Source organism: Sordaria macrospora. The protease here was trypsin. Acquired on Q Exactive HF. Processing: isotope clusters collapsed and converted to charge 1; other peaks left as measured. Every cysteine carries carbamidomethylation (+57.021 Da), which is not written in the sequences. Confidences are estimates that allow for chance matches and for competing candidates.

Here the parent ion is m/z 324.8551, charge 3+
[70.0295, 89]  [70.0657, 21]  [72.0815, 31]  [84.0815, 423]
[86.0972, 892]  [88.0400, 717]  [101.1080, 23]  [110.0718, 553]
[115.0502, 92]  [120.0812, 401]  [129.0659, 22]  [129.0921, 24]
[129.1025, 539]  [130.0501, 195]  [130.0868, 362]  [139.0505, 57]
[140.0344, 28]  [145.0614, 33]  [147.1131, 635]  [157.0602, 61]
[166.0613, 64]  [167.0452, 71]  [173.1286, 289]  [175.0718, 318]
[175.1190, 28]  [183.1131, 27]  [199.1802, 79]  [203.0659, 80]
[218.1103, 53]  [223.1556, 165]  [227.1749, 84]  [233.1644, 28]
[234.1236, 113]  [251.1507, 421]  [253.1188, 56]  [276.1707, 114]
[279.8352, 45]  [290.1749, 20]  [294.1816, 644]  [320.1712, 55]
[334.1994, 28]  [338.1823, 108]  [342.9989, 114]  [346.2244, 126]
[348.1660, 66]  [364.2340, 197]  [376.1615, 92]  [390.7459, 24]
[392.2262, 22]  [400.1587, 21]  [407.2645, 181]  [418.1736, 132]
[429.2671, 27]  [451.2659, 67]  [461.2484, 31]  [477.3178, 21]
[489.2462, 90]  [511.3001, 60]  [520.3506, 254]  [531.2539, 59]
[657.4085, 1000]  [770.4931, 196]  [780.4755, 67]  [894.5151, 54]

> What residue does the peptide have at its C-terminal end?
Lysine (K).

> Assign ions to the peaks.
{"y1": 147.1131, "y2": 294.1816, "y3": 407.2645, "y4": 520.3506, "y5": 657.4085, "y6": 770.4931, "y7^2": 429.2671, "b2": 203.0659, "y1-18": 129.1025, "y1-17": 130.0868, "y2-18": 276.1707, "a1": 88.0400, "a2": 175.0718, "internal-LL-28": 199.1802, "internal-LH-28": 223.1556, "internal-LL": 227.1749, "internal-LH": 251.1507, "internal-SLH-18": 320.1712, "internal-SLH": 338.1823, "internal-LHL": 364.2340, "internal-SLHL": 451.2659, "internal-LHLL": 477.3178, "internal-HLLF": 511.3001, "Imm-K-17": 84.0815, "Imm-L/I": 86.0972, "Imm-K": 101.1080, "Imm-H": 110.0718, "Imm-F": 120.0812}

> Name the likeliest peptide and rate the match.
DSLHLLFK, firm, 99%

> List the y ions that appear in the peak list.
y1, y2, y3, y4, y5, y6 and y7.

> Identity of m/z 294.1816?
The ion y2 gives the peak at m/z 294.1816; it corresponds to the last 2 residues (FK), charge 1+.

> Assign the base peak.
m/z 657.4085 = y5; the last 5 residues (HLLFK), charge 1+.